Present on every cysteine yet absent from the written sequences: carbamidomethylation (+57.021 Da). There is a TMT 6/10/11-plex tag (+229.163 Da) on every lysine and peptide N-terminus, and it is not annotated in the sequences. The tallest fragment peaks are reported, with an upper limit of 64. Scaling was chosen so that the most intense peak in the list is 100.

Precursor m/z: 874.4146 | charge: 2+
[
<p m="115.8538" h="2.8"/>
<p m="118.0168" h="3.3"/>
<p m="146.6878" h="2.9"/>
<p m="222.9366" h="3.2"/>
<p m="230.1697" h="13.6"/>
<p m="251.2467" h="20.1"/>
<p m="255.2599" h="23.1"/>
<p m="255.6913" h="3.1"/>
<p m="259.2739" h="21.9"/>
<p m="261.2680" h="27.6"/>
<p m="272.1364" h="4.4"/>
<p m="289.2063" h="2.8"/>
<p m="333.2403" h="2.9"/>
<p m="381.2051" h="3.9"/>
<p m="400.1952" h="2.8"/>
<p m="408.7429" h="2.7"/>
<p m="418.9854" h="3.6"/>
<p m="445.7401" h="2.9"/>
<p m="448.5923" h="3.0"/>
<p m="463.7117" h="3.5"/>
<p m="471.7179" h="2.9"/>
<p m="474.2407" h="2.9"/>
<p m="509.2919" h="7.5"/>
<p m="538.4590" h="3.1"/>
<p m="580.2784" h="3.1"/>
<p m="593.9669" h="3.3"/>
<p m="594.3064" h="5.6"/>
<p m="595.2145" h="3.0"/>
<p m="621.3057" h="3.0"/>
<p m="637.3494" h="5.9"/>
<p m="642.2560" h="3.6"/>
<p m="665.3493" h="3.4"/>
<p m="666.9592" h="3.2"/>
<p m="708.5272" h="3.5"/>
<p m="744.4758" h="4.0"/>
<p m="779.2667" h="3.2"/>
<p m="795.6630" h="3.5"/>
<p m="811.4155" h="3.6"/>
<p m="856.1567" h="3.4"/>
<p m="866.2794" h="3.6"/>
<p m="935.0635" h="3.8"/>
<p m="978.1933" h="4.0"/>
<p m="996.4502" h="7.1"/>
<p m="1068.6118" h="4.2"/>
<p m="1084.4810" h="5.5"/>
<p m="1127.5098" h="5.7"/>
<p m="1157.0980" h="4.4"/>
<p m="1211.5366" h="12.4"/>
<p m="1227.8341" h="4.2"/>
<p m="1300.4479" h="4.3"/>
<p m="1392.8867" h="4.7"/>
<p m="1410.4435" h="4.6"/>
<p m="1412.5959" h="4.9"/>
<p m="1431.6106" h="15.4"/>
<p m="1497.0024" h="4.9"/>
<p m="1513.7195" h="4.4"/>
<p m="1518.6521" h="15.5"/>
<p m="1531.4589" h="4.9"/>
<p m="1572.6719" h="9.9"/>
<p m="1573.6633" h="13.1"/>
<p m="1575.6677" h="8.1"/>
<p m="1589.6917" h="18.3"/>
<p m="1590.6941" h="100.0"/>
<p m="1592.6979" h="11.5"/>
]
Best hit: SGYGASSGGSSFGGANR
Confidence: very likely, 90%
Runners-up: none in contention
Chemical formula: C69[13C]4H111N22[15N]O27
Monoisotopic mass: 1746.8124 Da
Error: +1.3 ppm
Explained intensity: 18%
Bonds covered: 7 of 16
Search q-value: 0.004
Order not fixed by the main ion series: G2-Y3, S7-S11, G13-R17
Fragment assignments: 1431.6106 -> y16, 230.1697 -> intact tag, 1211.5366 -> y14, 509.2919 -> a3, 996.4502 -> y11, 637.3494 -> a5, 1127.5098 -> b11, 594.3064 -> b4, 272.1364 -> y2-17, 665.3493 -> b5, 621.3057 -> y6, 474.2407 -> y5, 400.1952 -> y4-17, 289.2063 -> a1

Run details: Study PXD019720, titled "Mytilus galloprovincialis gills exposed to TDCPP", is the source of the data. Sample organism: Mytilus galloprovincialis. Peptides were produced with trypsin as the protease. The instrument was LTQ Orbitrap Elite.